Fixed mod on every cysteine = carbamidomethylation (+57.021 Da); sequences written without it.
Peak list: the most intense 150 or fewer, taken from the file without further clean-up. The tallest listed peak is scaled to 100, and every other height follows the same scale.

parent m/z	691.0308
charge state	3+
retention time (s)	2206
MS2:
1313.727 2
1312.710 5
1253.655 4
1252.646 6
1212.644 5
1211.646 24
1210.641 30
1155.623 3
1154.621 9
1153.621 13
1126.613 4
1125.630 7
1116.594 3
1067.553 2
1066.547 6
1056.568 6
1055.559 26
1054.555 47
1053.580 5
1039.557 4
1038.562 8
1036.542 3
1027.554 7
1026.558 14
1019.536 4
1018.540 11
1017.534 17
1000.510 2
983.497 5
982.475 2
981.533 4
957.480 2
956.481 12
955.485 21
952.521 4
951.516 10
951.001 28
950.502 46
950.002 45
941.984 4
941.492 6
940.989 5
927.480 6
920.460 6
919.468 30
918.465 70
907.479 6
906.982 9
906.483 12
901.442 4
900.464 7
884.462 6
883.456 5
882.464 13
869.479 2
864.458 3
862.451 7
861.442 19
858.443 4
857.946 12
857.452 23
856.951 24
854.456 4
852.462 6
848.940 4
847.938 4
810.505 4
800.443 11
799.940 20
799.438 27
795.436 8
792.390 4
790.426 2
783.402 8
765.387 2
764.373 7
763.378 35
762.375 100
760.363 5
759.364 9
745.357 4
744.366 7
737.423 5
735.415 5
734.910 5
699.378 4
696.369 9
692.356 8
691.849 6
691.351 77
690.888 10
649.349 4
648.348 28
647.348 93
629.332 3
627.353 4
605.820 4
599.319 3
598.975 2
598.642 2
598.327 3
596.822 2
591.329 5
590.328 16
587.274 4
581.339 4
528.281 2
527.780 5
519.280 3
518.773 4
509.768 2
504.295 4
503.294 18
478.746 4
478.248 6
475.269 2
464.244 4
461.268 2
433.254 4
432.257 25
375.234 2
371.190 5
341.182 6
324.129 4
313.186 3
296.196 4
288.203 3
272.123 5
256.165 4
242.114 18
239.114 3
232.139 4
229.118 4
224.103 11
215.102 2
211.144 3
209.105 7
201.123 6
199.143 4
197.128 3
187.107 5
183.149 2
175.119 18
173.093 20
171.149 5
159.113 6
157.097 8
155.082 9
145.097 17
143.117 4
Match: ATSVDERPVVVGVDGSAGSLR
P(correct): 99%
Formula: C86H147N27O32
Calculated monoisotopic mass: 2070.0705 Da
Precursor error: +0.0 ppm
Explained intensity: 76%
Bonds covered: 18 of 20
Protein match: Stress-inducible protein putative adenine nucleotide-binding domain (FRAAL4243, Q0RHY8)
Taxon: Frankia alni
Cleavage: one end was not made by the enzyme
Assigned peaks: 175.12 -> y1; 288.20 -> y2; 375.23 -> y3; 432.26 -> y4; 503.29 -> y5; 590.33 -> y6; 647.35 -> y7; 762.38 -> y8; 861.44 -> y9; 918.47 -> y10; 1017.53 -> y11; 1116.59 -> y12; 734.91 -> y15^2+; 799.44 -> y16^2+; 856.95 -> y17^2+; 906.48 -> y18^2+; 950.00 -> y19^2+; 173.09 -> b2; 759.36 -> b7; 955.49 -> b9; 478.25 -> b9^2+; 1054.56 -> b10; 527.78 -> b10^2+; 1153.62 -> b11; 1210.64 -> b12; 605.82 -> b12^2+; 629.33 -> y7-18; 744.37 -> y8-18; 901.44 -> y10-17; 790.43 -> y16-18^2+; 847.94 -> y17-18^2+; 940.99 -> y19-18^2+; 155.08 -> b2-18; 242.11 -> b3-18; 341.18 -> b4-18; 1036.54 -> b10-18; 518.77 -> b10-18^2+; 596.82 -> b12-18^2+; 145.10 -> a2; 1026.56 -> a10; 1125.63 -> a11; 157.10 -> internal VG; 159.11 -> internal SV-28; 171.15 -> internal VV-28; 187.11 -> internal SV; 197.13 -> internal PV; 199.14 -> internal VV; 201.12 -> internal SL; 215.10 -> internal VD; 256.17 -> internal VVG; 272.12 -> internal GVD; 296.20 -> internal PVV; 371.19 -> internal VGVD; 478.75 -> b9^2+ isotope; 504.30 -> y5 isotope; 528.28 -> b10^2+ isotope; 591.33 -> y6 isotope; 648.35 -> y7 isotope; 649.35 -> y7 2nd isotope; 735.42 -> y15^2+ isotope; 760.36 -> b7 isotope; 763.38 -> y8 isotope; 799.94 -> y16^2+ isotope; 800.44 -> y16^2+ 2nd isotope; 857.45 -> y17^2+ isotope; 857.95 -> y17^2+ 2nd isotope; 858.44 -> y17^2+ 3rd isotope; 862.45 -> y9 isotope; 906.98 -> y18^2+ isotope; 907.48 -> y18^2+ 2nd isotope; 919.47 -> y10 isotope; 941.49 -> y19-18^2+ isotope; 950.50 -> y19^2+ isotope; 951.00 -> y19^2+ 2nd isotope; 956.48 -> b9 isotope; 957.48 -> b9 2nd isotope; 1018.54 -> y11 isotope; 1019.54 -> y11 2nd isotope; 1027.55 -> a10 isotope; 1055.56 -> b10 isotope; 1056.57 -> b10 2nd isotope; 1154.62 -> b11 isotope; 1155.62 -> b11 2nd isotope; 1211.65 -> b12 isotope; 1212.64 -> b12 2nd isotope

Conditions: Source organism: Frankia alni ACN14a. The digestion used trypsin. The instrument used was Q Exactive.